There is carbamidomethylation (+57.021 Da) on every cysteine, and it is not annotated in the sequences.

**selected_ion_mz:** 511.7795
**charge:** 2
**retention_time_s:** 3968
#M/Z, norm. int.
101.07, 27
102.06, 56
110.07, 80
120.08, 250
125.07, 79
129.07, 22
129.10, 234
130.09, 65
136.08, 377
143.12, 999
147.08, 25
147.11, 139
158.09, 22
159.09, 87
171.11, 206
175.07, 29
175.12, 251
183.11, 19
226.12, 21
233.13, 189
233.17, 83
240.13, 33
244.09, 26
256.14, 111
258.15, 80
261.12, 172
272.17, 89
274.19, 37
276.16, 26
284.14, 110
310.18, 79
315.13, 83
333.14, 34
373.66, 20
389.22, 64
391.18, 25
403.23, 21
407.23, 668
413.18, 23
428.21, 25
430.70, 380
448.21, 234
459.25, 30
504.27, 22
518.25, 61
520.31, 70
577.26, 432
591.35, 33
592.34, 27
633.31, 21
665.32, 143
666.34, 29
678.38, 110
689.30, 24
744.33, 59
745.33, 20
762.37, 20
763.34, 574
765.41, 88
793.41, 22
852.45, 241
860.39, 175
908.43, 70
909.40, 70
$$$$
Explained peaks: 147.11: y(1) +K, 310.18: y(2) +Y, 407.23: y(3) +P, 520.31: y(4) +I, 591.35: y(5) +A, 678.38: y(6) +S, 765.41: y(7) +S, 852.45: y(8) +S, 171.11: b(2) +GI, 258.15: b(3) +S, 129.10: y(1)-H2O, 130.09: y(1)-NH3, 389.22: y(3)-H2O, 240.13: b(3)-H2O, 143.12: a(2), 147.08: internal SS-CO, 175.07: internal SS, 233.13: internal PY-CO, 261.12: internal PY, 333.14: internal SSSA, 136.08: imm. Y
Candidate peptides:
* GISSSAIPYK, 50%
* GISSSALPYK, 50%
Observed mass: 1021.544 Da

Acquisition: Proteins were proteolysed with trypsin. Measured on Q Exactive.